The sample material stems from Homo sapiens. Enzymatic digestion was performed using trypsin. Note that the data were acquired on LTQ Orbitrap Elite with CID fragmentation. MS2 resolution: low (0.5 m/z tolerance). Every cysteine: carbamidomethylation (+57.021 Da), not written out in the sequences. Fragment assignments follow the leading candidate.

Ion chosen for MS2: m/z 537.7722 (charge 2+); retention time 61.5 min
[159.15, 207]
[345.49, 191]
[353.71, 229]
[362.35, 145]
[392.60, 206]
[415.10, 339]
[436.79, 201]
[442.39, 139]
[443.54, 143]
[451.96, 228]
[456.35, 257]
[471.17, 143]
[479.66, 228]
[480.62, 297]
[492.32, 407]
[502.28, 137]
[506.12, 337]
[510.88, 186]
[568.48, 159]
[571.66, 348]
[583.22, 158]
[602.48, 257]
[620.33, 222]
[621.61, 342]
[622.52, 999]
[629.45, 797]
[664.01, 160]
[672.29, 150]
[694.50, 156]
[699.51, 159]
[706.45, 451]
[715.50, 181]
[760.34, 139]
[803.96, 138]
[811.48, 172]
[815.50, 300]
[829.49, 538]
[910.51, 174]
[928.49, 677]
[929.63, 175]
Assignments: 492.32 is y4 | 629.45 is y5 | 815.50 is y6 | 436.79 is y7^2 | 583.22 is b5 | 829.49 is b7 | 928.49 is b8 | 811.48 is b7-18 | 910.51 is b8-18 | 159.15 is immonium W | 929.63 is b8 13C
Match: [Formyl]-SSGWHFVVK
Match confidence: 0.60
Not ruled out: S[Formyl]SGWHFVVK (0.20); SS[Formyl]GWHFVVK (0.05)
These differ only in where the modification sits.
Neutral mass: 1073.530 Da